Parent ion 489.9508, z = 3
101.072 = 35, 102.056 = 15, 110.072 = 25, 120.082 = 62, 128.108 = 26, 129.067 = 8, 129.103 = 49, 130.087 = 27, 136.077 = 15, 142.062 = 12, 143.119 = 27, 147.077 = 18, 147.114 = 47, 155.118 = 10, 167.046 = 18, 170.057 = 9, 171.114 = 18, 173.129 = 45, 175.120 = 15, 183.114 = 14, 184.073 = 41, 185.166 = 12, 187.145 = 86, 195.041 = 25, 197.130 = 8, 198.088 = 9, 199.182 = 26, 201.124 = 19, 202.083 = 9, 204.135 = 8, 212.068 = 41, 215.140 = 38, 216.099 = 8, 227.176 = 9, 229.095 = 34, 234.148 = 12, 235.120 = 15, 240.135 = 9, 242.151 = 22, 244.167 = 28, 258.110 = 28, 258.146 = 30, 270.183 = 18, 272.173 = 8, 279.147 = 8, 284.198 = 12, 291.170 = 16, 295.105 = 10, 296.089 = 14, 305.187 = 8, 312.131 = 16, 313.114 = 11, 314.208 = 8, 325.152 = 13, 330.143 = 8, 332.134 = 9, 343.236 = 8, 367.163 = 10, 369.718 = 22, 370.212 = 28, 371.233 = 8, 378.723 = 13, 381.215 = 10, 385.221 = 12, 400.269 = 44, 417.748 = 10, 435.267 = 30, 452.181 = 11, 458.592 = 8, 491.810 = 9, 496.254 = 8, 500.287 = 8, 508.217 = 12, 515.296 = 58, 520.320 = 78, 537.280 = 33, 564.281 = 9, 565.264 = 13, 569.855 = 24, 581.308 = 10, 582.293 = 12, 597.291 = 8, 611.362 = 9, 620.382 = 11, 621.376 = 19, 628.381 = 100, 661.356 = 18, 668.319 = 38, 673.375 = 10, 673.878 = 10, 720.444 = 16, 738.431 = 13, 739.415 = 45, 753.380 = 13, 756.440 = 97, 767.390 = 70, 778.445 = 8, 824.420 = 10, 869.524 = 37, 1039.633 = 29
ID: NNTVGLIQLN[Deamidated]RPK [almost certain]
Elemental formula: C63H110N20O20; Precursor error: +6.8 ppm; Bond coverage: 11 of 12; From protein: Enoyl-CoA hydratase, mitochondrial (ECHS1, P30084); Protein's organism: Homo sapiens; Precursor neutral mass: 1466.831 Da
Fragment ions:
- Imm-Q, 101.072
- y1-H2O, 129.103
- y1-NH3, 130.087
- GL-CO internal, 143.119
- y1, 147.114
- GL internal, 171.114
- TV-CO internal, 173.129
- TV-H2O internal, 183.114
- NT-H2O internal, 198.088
- LI-CO internal, 199.182
- TV internal, 201.124
- b2-NH3, 212.068
- NT internal, 216.099
- LI internal, 227.176
- b2, 229.095
- TVG-H2O internal, 240.135
- IQ internal, 242.151
- y2, 244.167
- TVG internal, 258.146
- VGL internal, 270.183
- GLI internal, 284.198
- b3-H2O, 312.131
- b3-NH3, 313.114
- b3, 330.143
- y6-NH3^2+, 370.212
- TVGL internal, 371.233
- y6^2+, 378.723
- LN[Deamidated]R internal, 385.221
- y3, 400.269
- y7^2+, 435.267
- y8^2+, 491.810
- y4, 515.296
- y9^2+, 520.320
- y10^2+, 569.855
- b6-H2O, 581.308
- b6-NH3, 582.293
- y11^2+, 620.382
- y5, 628.381
- y6-NH3, 739.415
- y6, 756.440
- y7, 869.524
- y9, 1039.633

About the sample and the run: Material from Homo sapiens was analysed. Experimental condition: method: Q Exactive, LC-MS/MS. Digestion was done with trypsin. Frag. method: HCD.